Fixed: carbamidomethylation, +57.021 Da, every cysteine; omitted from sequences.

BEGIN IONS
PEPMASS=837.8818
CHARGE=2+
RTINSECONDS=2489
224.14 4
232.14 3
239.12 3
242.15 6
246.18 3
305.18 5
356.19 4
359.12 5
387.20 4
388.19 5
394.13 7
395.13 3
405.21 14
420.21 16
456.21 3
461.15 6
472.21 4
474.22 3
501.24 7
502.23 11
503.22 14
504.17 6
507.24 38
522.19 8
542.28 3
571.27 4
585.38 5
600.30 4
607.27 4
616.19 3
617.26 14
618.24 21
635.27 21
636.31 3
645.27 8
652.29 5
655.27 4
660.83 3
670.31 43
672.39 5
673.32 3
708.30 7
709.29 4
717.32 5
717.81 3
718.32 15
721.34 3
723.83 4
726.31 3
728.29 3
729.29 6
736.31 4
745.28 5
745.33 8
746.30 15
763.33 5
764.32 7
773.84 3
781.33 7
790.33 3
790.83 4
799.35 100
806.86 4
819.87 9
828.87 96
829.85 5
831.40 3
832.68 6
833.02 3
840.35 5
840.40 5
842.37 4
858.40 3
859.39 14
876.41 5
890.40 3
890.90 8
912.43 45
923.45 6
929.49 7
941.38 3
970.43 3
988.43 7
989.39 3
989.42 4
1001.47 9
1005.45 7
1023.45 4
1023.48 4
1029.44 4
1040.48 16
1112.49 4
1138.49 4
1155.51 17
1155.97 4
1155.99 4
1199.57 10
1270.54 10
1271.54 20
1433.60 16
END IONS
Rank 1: QLYDDQIEYSDGTK
Confidence in the match: 80%
Close rivals: QLYDDQLEYSDGTK (15%)
Precursor neutral mass: 1673.749 Da
Interpreted peaks for the leading candidate: {"305.18": "y(3)", "420.21": "y(4)", "507.24": "y(5)", "670.31": "y(6)", "799.35": "y(7)", "912.43": "y(8)", "1040.48": "y(9)", "1155.51": "y(10)", "1270.54": "y(11)", "1433.60": "y(12)", "717.32": "y(12) 2+", "773.84": "y(13) 2+", "242.15": "b(2)", "405.21": "b(3)", "635.27": "b(5)", "763.33": "b(6)", "876.41": "b(7)", "1005.45": "b(8)", "652.29": "y(6)-H2O", "781.33": "y(7)-H2O", "1023.45": "y(9)-NH3", "1138.49": "y(10)-NH3", "708.30": "y(12)-H2O 2+", "224.14": "b(2)-H2O", "387.20": "b(3)-H2O", "388.19": "b(3)-NH3", "502.23": "b(4)-H2O", "503.22": "b(4)-NH3", "617.26": "b(5)-H2O", "618.24": "b(5)-NH3", "746.30": "b(6)-NH3", "858.40": "b(7)-H2O", "859.39": "b(7)-NH3", "988.43": "b(8)-NH3", "607.27": "a(5)", "828.87": "precursor-H2O 2+", "359.12": "internal DDQ", "472.21": "internal DDQI", "522.19": "internal YDDQ"}

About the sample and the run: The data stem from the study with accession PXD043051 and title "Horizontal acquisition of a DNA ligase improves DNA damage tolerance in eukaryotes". Sample origin: Adineta vaga. Bdelloid rotifer Adineta vaga was exposed to X-ray radiation and its soluble proteome was compared with non-irradiated animals at several times after irradiation. The aim was to find proteins induced by ionizing radiation, such as a horizontally acquired DNA ligase. Recorded for this sample: material: whole animal soluble protein extract. The peptides result from digestion with trypsin. These spectra were measured on timsTOF Pro.